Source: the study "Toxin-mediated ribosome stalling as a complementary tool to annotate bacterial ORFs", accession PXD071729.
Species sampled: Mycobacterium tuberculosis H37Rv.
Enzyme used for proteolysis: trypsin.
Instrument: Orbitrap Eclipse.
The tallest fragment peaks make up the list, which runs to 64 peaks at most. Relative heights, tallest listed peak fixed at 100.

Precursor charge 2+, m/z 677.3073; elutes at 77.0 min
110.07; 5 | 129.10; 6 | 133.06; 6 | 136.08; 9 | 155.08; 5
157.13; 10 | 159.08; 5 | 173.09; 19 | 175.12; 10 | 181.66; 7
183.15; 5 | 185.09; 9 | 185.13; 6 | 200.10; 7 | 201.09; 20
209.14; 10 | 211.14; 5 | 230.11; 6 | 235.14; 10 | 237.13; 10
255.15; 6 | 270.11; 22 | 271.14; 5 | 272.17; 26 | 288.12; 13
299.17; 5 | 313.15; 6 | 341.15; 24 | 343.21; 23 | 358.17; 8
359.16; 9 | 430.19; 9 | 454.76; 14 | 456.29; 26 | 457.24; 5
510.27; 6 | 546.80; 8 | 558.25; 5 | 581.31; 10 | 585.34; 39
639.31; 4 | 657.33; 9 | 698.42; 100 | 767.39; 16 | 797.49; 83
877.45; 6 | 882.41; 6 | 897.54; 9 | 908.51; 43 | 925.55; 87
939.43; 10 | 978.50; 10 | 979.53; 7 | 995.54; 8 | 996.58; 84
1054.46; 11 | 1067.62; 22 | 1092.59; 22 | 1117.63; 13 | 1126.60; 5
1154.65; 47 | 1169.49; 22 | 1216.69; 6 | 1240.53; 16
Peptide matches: {"IADDGDWATSFR": "90%"}
Modified residues: none | Elemental formula: C59H84N16O21 | Theoretical neutral mass: 1352.5997 Da | Error: +0.3 ppm | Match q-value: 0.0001 | Source protein: Neutral ceramidase (Rv0669c, O06769) | Taxon: Mycobacterium tuberculosis | Order not shown by the fragments: T9-F11
Peak assignments: y1+ = 175.12, y4+ = 510.27, y5+ = 581.31, y6+ = 767.39, y7+ = 882.41, y8+ = 939.43, y9+ = 1054.46, y10+ = 1169.49, y11+ = 1240.53, b2+ = 185.13, a2+ = 157.13